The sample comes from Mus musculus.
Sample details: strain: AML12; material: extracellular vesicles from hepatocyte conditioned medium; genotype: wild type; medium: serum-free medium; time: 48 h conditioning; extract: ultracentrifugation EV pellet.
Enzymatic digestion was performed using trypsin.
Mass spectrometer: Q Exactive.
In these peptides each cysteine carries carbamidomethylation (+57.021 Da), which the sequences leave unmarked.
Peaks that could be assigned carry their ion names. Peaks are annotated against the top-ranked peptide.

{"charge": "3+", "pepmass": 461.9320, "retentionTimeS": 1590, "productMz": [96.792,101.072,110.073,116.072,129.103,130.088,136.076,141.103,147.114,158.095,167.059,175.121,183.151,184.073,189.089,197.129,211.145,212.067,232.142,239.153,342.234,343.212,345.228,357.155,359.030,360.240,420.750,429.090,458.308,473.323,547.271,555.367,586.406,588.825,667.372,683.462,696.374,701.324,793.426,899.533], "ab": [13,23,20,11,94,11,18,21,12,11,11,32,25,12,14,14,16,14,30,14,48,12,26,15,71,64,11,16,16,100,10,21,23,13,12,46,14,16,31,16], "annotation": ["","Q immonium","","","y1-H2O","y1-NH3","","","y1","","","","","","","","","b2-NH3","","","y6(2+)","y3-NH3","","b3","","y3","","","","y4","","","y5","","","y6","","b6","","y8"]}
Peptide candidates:
1. NNQKSEPLIGRK	0.99
PTMs: none
Theoretical neutral mass: 1382.7630 Da
Error: +8.1 ppm
Bond coverage: 7 of 11
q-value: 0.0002
Taxon: Mus musculus
Neutral mass: 1382.774 Da
Residues the ladder does not order: N1-Q3, S5-E6, G10-R11